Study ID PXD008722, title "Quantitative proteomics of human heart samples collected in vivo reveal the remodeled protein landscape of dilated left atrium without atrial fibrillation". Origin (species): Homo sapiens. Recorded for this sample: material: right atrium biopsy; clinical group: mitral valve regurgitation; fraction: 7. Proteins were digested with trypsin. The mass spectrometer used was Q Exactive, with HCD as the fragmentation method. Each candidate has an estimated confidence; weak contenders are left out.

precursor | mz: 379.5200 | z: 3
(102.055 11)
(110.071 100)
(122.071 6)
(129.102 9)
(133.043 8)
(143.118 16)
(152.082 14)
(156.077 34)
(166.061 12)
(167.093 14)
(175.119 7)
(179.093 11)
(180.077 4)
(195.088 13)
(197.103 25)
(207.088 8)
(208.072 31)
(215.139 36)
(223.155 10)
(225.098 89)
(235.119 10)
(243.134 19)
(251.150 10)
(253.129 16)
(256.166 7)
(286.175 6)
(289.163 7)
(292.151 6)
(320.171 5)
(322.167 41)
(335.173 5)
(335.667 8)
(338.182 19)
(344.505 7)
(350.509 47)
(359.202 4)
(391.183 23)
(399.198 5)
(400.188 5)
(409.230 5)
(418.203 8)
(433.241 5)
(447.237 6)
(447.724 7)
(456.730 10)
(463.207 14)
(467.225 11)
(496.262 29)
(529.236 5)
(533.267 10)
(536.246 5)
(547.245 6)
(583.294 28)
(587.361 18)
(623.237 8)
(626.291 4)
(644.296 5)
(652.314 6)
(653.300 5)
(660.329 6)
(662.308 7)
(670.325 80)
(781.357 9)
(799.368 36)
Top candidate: SHLESSSRPH [confident]
Matched intensity: 69%; Backbone bonds with an ion: 9 of 9; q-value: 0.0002; Source protein: Uridine-cytidine kinase 1 (UCK1, Q9HA47)
Annotated peaks: [(102.055, "immonium E"), (110.071, "immonium H"), (156.077, "y1"), (197.103, "a2"), (207.088, "b2-H2O"), (215.139, "int LE-CO"), (223.155, "int HL-CO"), (225.098, "b2"), (235.119, "y2-H2O"), (243.134, "int LE"), (251.150, "int HL"), (253.129, "y2"), (292.151, "y5^2"), (320.171, "b3-H2O"), (335.667, "y6^2"), (338.182, "b3"), (350.509, "y9^3"), (391.183, "y7-H2O^2"), (400.188, "y7^2"), (409.230, "y3"), (418.203, "int SSSR"), (447.724, "y8-H2O^2"), (456.730, "y8^2"), (467.225, "b4"), (496.262, "y4"), (536.246, "b5-H2O"), (583.294, "y5"), (652.314, "y6-H2O"), (653.300, "y6-NH3"), (670.325, "y6"), (781.357, "y7-H2O"), (799.368, "y7")]